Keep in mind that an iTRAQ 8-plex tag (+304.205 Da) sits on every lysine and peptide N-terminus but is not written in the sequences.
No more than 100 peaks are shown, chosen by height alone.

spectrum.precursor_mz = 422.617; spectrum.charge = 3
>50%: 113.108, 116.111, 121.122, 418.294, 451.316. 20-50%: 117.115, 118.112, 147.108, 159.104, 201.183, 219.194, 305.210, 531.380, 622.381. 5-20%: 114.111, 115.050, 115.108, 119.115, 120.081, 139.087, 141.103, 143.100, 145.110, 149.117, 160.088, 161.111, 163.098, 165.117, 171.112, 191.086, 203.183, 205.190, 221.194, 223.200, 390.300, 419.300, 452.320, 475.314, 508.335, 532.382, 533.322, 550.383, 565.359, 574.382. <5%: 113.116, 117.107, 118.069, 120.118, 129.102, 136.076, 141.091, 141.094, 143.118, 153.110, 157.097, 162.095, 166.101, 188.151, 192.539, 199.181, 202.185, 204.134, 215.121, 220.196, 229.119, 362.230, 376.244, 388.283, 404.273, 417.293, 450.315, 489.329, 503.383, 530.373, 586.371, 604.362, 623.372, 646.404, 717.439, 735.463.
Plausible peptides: {"ILLGGGK": "99%"}
Explained intensity: 61%; From protein: T-complex protein 1 subunit beta (A0A3Q1GBR4); Location: 46-52; Measured neutral mass: 1264.829 Da; Order taken from the database: none
Ion assignments: 418.294 is b1 | 116.111 is tag reporter | 113.108 is tag reporter | 121.122 is tag reporter | 451.316 is y1 | 531.380 is b2 | 117.115 is tag reporter | 305.210 is whole tag | 118.112 is tag reporter | 622.381 is y4 | 114.111 is tag reporter | 115.108 is tag reporter | 419.300 is b1 isotope | 119.115 is tag reporter | 508.335 is y2 | 390.300 is a1 | 565.359 is y3 | 452.320 is y1 isotope | 532.382 is b2 isotope | 503.383 is a2 | 113.116 is tag reporter | 735.463 is y5 | 120.118 is tag reporter | 117.107 is tag reporter

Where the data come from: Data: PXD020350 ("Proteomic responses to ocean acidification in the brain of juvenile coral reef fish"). Source species: Acanthochromis polyacanthus. Experimental condition: material: whole brain; time: juvenile, 5 weeks old; extract: protein, tryptic peptides, SCX fractionated; mixed channels: control and elevated CO2 (short-term, long-term, inter-generational) for sensitive and tolerant parental phenotypes. The proteins underwent trypsin digestion. The measurements were made on Q Exactive HF.